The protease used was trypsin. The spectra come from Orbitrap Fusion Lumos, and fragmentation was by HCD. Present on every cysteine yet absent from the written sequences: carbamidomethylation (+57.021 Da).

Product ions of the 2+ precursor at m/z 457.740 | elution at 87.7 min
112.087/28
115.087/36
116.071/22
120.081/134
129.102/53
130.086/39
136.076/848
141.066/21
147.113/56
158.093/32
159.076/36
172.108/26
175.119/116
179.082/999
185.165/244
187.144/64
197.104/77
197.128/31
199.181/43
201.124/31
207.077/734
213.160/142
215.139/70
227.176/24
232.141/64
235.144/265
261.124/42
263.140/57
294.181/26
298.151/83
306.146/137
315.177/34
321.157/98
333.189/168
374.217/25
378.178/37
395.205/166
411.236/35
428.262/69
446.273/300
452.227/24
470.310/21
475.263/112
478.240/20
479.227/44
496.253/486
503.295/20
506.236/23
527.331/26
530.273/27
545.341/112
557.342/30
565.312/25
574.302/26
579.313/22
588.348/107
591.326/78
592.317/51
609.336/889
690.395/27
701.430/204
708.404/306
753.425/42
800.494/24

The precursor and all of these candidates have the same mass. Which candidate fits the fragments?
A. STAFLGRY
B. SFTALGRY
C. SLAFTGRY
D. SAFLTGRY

Choose D, SAFLTGRY. The matched b and y ions number 1 for A, 1 for B, 3 for C and 5 for D.

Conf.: 0.95
Matched peaks: [(112.087, "imm(R-NH3)"), (120.081, "imm(F)"), (136.076, "imm(Y)"), (141.066, "b2-H2O"), (159.076, "b2"), (306.146, "b3"), (315.177, "internal-TGR"), (321.157, "y2-NH3"), (378.178, "y3-NH3"), (395.205, "y3"), (428.262, "internal-LTGR"), (478.240, "y4-H2O"), (479.227, "y4-NH3"), (496.253, "y4"), (591.326, "y5-H2O"), (609.336, "y5")]